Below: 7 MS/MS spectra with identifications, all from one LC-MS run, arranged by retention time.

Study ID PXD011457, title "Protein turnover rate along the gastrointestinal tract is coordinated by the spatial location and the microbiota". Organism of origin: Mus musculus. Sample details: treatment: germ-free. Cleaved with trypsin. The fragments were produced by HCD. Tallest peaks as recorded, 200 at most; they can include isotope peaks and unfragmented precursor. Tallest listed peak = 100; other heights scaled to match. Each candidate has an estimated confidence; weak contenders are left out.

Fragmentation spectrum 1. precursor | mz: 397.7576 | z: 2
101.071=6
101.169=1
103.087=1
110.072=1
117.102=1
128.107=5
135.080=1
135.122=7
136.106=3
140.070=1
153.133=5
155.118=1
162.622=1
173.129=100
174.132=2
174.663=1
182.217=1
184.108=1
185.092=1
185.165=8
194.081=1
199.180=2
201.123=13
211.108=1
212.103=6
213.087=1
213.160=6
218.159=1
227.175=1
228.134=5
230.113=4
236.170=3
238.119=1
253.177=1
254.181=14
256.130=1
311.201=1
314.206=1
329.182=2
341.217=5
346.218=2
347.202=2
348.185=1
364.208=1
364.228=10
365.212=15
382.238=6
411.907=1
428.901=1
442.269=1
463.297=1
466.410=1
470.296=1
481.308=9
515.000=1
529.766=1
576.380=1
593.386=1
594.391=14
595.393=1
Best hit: SLLVQTK(+6.02) (firm, 99%)
Molecular formula: C29[13C]6H65N9O11; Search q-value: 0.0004
Ions assigned: [(101.071, "imm. Q"), (135.122, "y1-H2O"), (136.106, "y1-NH3"), (153.133, "y1"), (173.129, "a2"), (174.132, "a2 M+1"), (185.165, "int LV-CO"), (199.180, "int LL-CO"), (201.123, "b2"), (212.103, "int QT-H2O"), (213.160, "int LV"), (227.175, "int LL"), (228.134, "int VQ"), (230.113, "int QT"), (236.170, "y2-H2O"), (254.181, "y2"), (314.206, "b3"), (329.182, "int VQT"), (341.217, "int LVQ"), (364.228, "y3-H2O"), (365.212, "y3-NH3"), (382.238, "y3"), (442.269, "int LVQT"), (463.297, "y4-H2O"), (481.308, "y4"), (576.380, "y5-H2O"), (594.391, "y5"), (595.393, "y5 M+1")]

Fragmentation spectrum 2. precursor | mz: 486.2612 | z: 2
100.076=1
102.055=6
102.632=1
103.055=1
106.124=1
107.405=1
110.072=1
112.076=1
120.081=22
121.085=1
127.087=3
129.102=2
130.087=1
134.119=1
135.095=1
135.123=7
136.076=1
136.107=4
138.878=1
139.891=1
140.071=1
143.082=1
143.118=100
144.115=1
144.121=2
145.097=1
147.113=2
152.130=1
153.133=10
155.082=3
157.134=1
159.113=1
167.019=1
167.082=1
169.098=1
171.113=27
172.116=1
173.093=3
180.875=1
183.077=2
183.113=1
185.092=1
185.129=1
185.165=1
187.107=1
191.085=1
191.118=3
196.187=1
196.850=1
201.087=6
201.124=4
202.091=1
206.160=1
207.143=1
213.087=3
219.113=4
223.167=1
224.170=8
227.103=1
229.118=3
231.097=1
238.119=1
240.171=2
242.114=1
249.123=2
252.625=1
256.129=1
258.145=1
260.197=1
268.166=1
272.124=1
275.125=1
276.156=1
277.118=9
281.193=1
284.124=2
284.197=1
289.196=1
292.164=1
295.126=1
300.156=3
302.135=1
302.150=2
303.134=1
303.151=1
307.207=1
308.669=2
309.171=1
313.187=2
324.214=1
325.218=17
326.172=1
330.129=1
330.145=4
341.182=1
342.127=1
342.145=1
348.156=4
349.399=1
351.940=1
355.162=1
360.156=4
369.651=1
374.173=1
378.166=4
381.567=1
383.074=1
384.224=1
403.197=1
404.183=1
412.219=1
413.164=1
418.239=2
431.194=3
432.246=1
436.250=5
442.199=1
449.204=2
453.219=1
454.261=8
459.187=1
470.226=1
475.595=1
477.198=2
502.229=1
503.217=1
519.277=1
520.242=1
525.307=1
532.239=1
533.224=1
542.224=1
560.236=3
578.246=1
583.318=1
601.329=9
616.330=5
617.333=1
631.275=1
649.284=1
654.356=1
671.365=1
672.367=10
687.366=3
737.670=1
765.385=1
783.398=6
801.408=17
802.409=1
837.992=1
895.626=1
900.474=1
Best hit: AVEAFETAK(+6.02) (firm, 99%)
Molecular formula: C37[13C]6H68N10O15; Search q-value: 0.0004; Taxon: Mus musculus
Ions assigned: [(102.055, "imm. E"), (120.081, "imm. F"), (121.085, "imm. F M+1"), (135.123, "y1-H2O"), (136.107, "y1-NH3"), (143.118, "a2"), (144.121, "a2 M+1"), (145.097, "int TA-CO"), (153.133, "y1"), (155.082, "int TA-H2O"), (171.113, "b2"), (172.116, "b2 M+1"), (173.093, "int TA"), (183.077, "int EA-H2O"), (191.118, "int AF-CO"), (201.087, "int EA"), (201.124, "int VE-CO"), (202.091, "int EA M+1"), (206.160, "y2-H2O"), (207.143, "y2-NH3"), (213.087, "int ET-H2O"), (219.113, "int AF"), (224.170, "y2"), (229.118, "int VE"), (231.097, "int ET"), (249.123, "int FE-CO"), (277.118, "int FE"), (284.124, "int ETA-H2O"), (292.164, "y5-H2O++"), (300.156, "b3"), (302.135, "int ETA"), (307.207, "y3-H2O"), (325.218, "y3"), (330.145, "int EAF-H2O"), (348.156, "int EAF"), (360.156, "int FET-H2O"), (378.166, "int FET"), (436.250, "y4-H2O"), (449.204, "int AFET"), (454.261, "y4"), (477.198, "int EAFE"), (583.318, "y5-H2O"), (601.329, "y5"), (654.356, "y6-H2O"), (672.367, "y6"), (783.398, "y7-H2O"), (801.408, "y7"), (802.409, "y7 M+1"), (900.474, "y8")]

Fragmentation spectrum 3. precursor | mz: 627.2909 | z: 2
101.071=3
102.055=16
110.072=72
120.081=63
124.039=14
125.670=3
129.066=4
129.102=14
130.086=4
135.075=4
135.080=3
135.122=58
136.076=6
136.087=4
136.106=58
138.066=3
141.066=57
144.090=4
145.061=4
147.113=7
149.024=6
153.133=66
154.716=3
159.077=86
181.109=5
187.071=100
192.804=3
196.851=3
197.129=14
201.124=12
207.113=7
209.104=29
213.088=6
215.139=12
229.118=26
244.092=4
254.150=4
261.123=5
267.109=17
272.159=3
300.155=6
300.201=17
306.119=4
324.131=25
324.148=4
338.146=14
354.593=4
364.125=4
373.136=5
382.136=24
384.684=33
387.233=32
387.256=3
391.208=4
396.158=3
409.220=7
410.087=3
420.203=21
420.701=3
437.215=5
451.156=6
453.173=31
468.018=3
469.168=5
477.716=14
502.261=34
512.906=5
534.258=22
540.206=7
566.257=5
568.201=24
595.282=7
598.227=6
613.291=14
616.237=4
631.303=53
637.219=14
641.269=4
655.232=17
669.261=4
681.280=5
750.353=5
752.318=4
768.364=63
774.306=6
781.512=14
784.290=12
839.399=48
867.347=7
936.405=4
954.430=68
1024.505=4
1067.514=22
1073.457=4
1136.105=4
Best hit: GEIDAHEDSFK(+6.02) (firm, 99%)
Molecular formula: C47[13C]6H78N14O21; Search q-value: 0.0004; Taxon: Mus musculus
Ions assigned: [(102.055, "imm. E"), (110.072, "imm. H"), (120.081, "imm. F"), (135.122, "y1-H2O"), (136.106, "y1-NH3"), (153.133, "y1"), (159.077, "a2"), (181.109, "int AH-CO"), (187.071, "b2"), (201.124, "int ID-CO"), (209.104, "int AH"), (229.118, "int ID"), (267.109, "int HE"), (272.159, "a3"), (300.155, "b3"), (300.201, "y2"), (324.131, "int DAH"), (338.146, "int AHE"), (364.125, "int HED-H2O"), (382.136, "int HED"), (384.684, "y6++"), (387.233, "y3"), (420.203, "y7++"), (420.701, "y7++ M+1"), (437.215, "int IDAH"), (453.173, "int DAHE"), (469.168, "int HEDS"), (477.716, "y8++"), (502.261, "y4"), (534.258, "y9++"), (613.291, "y5-H2O"), (631.303, "y5"), (750.353, "y6-H2O"), (752.318, "b7"), (768.364, "y6"), (839.399, "y7"), (867.347, "b8"), (954.430, "y8"), (1067.514, "y9")]

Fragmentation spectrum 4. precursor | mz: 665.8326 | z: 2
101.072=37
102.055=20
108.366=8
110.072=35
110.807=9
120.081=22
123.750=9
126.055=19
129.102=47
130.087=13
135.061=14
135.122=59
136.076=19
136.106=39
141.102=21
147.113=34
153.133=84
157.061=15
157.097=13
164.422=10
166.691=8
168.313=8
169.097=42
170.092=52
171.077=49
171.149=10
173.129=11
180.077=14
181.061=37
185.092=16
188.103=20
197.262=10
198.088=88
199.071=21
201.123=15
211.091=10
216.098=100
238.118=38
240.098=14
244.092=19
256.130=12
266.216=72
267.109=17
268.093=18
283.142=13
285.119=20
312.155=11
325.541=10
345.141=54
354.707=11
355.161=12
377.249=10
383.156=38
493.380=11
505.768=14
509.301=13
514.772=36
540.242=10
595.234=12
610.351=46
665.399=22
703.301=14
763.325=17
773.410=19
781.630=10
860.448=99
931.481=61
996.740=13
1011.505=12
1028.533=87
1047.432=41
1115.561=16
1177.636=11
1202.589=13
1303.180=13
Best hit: QSSPASYTNELK(+6.02) (firm, 99%)
Molecular formula: C50[13C]6H89N15O22; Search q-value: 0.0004; Taxon: Mus musculus
Ions assigned: [(101.072, "a1"), (102.055, "imm. E"), (135.122, "y1-H2O"), (136.076, "imm. Y"), (136.106, "y1-NH3"), (141.102, "int PA-CO"), (153.133, "y1"), (157.097, "int SP-CO"), (169.097, "int PA"), (185.092, "int SP"), (188.103, "a2"), (198.088, "b2-H2O"), (199.071, "b2-NH3"), (216.098, "b2"), (238.118, "int SPA-H2O"), (244.092, "int NE"), (256.130, "int SPA"), (266.216, "y2"), (285.119, "b3-H2O"), (345.141, "int TNE"), (377.249, "y3-H2O"), (383.156, "b4-NH3"), (505.768, "y9-H2O++"), (509.301, "y4"), (514.772, "y9++"), (540.242, "b6-H2O"), (610.351, "y5"), (703.301, "b7-H2O"), (773.410, "y6"), (860.448, "y7"), (931.481, "y8"), (1011.505, "y9-NH3"), (1028.533, "y9"), (1047.432, "b10-H2O"), (1115.561, "y10"), (1202.589, "y11")]

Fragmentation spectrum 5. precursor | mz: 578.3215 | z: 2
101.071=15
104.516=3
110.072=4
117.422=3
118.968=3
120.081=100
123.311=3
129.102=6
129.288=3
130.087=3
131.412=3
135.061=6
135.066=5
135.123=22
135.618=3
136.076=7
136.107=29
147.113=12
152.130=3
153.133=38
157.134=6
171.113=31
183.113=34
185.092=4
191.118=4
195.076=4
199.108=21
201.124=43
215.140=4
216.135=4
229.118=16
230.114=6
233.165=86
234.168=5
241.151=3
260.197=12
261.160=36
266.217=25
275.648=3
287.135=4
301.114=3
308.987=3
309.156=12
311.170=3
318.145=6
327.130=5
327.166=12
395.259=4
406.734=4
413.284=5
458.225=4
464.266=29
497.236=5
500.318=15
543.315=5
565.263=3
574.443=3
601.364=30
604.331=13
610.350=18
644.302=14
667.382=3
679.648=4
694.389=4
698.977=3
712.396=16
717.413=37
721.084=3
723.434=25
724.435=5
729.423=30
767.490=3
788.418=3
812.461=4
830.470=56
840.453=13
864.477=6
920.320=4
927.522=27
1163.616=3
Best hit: LDPTQTSFLK(+6.02) (firm, 99%)
Molecular formula: C46[13C]6H84N12O17; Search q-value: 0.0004; Taxon: Mus musculus
Ions assigned: [(101.071, "imm. Q"), (120.081, "imm. F"), (135.123, "y1-H2O"), (136.107, "y1-NH3"), (153.133, "y1"), (171.113, "int PT-CO"), (199.108, "int PT"), (201.124, "a2"), (229.118, "b2"), (230.114, "int TQ"), (233.165, "int FL-CO"), (234.168, "int FL-CO M+1"), (261.160, "int FL"), (266.217, "y2"), (309.156, "int PTQ-H2O"), (327.166, "int PTQ"), (406.734, "y7-H2O++"), (413.284, "y3"), (464.266, "y8++"), (500.318, "y4"), (601.364, "y5"), (712.396, "y6-NH3"), (729.423, "y6"), (812.461, "y7-H2O"), (830.470, "y7"), (927.522, "y8")]

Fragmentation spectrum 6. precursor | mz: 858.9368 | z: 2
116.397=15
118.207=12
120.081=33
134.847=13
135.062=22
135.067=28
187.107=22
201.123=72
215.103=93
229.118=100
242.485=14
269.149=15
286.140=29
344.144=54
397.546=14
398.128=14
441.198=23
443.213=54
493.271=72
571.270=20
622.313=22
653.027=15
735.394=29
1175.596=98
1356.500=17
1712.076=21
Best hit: VDIDVPDLDIEGPEGK(+6.02) (good, 90%)
Molecular formula: C68[13C]6H119N17O29; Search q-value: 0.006; Taxon: Mus musculus
Ions assigned: [(187.107, "a2"), (201.123, "int DI-CO"), (215.103, "b2"), (229.118, "int DI"), (344.144, "int DID"), (441.198, "int PDLD"), (443.213, "b4"), (493.271, "y5"), (622.313, "y6"), (735.394, "y7"), (1175.596, "y11")]

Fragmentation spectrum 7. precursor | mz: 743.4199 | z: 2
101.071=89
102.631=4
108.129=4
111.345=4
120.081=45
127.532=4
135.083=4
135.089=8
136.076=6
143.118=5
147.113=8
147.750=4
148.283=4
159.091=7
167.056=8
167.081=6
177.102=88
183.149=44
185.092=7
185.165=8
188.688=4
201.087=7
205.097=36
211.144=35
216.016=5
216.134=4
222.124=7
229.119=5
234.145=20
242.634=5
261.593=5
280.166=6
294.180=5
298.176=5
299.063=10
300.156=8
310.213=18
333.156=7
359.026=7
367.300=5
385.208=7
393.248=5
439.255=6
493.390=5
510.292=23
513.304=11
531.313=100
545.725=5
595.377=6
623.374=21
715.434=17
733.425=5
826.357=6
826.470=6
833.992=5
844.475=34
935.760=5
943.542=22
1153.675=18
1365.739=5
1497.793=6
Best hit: GFQPLVEALPSISK (firm, 99%)
Molecular formula: C69H112N16O20; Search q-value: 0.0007
Ions assigned: [(101.071, "imm. Q"), (120.081, "imm. F"), (147.113, "y1"), (167.081, "int PS-H2O"), (177.102, "a2"), (183.149, "int PL-CO"), (185.092, "int PS"), (201.087, "int EA"), (205.097, "b2"), (211.144, "int PL"), (216.134, "y2-H2O"), (229.119, "int VE"), (234.145, "y2"), (280.166, "int LPS-H2O"), (298.176, "int LPS"), (300.156, "int VEA"), (310.213, "int PLV"), (333.156, "b3"), (385.208, "int PSIS"), (439.255, "int PLVE"), (510.292, "int PLVEA"), (513.304, "y5-H2O"), (531.313, "y5"), (623.374, "int PLVEAL"), (715.434, "y7"), (826.470, "y8-H2O"), (844.475, "y8"), (943.542, "y9"), (1153.675, "y11")]